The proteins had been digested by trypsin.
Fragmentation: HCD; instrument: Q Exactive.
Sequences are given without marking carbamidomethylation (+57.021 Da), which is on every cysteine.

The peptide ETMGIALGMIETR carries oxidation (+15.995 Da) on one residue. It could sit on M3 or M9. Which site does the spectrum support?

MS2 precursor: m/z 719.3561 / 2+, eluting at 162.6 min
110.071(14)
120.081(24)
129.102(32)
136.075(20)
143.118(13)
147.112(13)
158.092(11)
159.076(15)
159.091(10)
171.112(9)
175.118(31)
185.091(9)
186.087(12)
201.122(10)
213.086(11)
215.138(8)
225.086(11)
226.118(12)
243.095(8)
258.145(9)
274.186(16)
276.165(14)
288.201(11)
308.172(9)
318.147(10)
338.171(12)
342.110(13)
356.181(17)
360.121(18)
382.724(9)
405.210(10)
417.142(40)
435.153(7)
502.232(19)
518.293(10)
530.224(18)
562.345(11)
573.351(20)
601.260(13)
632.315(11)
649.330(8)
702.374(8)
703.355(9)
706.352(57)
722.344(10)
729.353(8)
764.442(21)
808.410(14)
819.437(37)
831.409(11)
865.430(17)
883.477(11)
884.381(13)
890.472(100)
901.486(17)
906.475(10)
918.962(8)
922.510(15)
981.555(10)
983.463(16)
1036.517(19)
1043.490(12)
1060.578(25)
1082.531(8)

The modification resides on M3; written in full, ETM[Oxidation]GIALGMIETR. The assignment to M3 agrees with y6 at 706.352, y7 at 819.437 and y8 at 890.472, while the assignment to M9 does not.

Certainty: very high
Ions assigned: y8 (890.472), y6 (706.352), b4-H2O (417.142), y7 (819.437), y1 (175.118), y10 (1060.578), b3-H2O (360.121), b5-H2O (530.224), y2 (276.165), int(GI-CO) (143.118), b6-H2O (601.260), b2-H2O (213.086), y1-NH3 (158.092), int(M[Oxidation]GI) (318.147), y4 (518.293), y3 (405.210), int(GI) (171.112), y5 (649.330), b4 (435.153)